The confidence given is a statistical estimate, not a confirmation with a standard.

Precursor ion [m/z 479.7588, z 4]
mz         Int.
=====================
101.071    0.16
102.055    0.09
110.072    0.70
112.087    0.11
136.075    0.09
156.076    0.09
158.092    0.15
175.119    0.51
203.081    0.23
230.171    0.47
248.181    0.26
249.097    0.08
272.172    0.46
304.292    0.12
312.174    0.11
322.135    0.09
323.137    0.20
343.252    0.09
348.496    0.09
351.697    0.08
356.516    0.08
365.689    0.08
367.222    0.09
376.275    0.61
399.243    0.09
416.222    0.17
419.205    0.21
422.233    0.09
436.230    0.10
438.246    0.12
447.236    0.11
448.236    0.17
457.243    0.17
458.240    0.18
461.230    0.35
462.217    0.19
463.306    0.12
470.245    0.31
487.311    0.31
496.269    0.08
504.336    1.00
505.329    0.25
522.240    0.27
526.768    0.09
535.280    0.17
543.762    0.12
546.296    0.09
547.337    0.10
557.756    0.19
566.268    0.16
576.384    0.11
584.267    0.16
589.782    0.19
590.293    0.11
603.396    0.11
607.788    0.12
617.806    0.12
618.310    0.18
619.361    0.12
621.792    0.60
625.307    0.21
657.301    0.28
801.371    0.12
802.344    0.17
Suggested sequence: (tmt)-HRDEEM(ox)AQAVQK(tmt)
Confidence: 99%
Modifications: a TMT 6/10/11-plex tag on the N-terminus, oxidation on M6 and a TMT 6/10/11-plex tag on K12; Chemical formula: C74[13C]8H136N22[15N]2O26S; Calculated monoisotopic mass: 1914.9987 Da; Precursor mass error: +3.8 ppm; Explained intensity: 41%; Bond coverage: 6 of 11; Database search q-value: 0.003; Measured neutral mass: 1915.006 Da; Residues whose order the peaks leave open: H1-M6
Peak annotations:
m/z 376.28: y1+
m/z 504.34: y2+
m/z 603.40: y3+
m/z 522.24: b6++
m/z 348.50: b6+++
m/z 557.76: b7++
m/z 621.79: b8++
m/z 657.30: b9++
m/z 487.31: y2-NH3+
m/z 505.33: b2-H2O+
m/z 101.07: immonium Q
m/z 102.06: immonium E
m/z 110.07: immonium H
m/z 112.09: immonium R-NH3
m/z 230.17: tag ion

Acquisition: Source species: Rattus norvegicus. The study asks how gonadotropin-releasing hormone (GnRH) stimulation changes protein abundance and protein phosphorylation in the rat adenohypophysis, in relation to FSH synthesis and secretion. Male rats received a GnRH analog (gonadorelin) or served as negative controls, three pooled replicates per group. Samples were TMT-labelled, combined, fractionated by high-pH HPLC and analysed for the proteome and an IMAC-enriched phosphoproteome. Experimental condition: material: adenohypophysis; multiplexed conditions: negative control and GnRH (gonadorelin) treated. Peptides were produced with trypsin as the protease. Precursors were fragmented using HCD; instrument: Q Exactive HF.